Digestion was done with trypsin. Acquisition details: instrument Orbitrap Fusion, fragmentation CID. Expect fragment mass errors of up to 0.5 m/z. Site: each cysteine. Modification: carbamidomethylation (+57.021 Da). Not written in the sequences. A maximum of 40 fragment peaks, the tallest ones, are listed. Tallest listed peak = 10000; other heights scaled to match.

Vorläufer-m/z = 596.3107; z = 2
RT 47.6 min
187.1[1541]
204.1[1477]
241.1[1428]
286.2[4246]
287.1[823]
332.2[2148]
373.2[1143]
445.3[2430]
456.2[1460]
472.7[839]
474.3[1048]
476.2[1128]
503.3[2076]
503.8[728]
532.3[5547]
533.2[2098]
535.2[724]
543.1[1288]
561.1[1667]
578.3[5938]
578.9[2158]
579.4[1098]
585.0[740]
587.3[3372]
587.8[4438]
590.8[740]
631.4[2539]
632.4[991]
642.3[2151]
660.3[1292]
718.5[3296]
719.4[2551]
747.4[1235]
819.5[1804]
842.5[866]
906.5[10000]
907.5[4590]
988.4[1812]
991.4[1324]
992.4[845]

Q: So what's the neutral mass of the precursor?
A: Evaluating 2 × (m/z − 1.00728) gives 1190.607 Da.

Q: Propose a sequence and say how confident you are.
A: DAVSTSVSLQGK (confidence 0.99)

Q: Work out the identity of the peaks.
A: 906.5: y9, 532.3: y5, 907.5: y9 M+1, 587.8: p-H2O^2, 286.2: b3, 718.5: y7, 631.4: y6, 445.3: y4, 642.3: b7-H2O, 332.2: y3, 533.2: y5 M+1, 503.3: y10^2, 988.4: b10, 819.5: y8, 561.1: b6, 187.1: b2, 204.1: y2, 456.2: b5-H2O, 660.3: b7, 747.4: b8, 373.2: b4, 474.3: b5, 632.4: y6 M+1, 842.5: b9-H2O

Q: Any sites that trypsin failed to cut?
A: There are none.

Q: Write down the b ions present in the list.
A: b2, b3, b4, b5, b6, b7, b8 and b10.

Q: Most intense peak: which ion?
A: m/z 906.5 is assigned as y9, that is, the last 9 residues (STSVSLQGK), charge 1+.

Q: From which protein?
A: C2 domain-containing protein (AB1Y20_001350, A0AB34KB62), residues 1533 to 1544.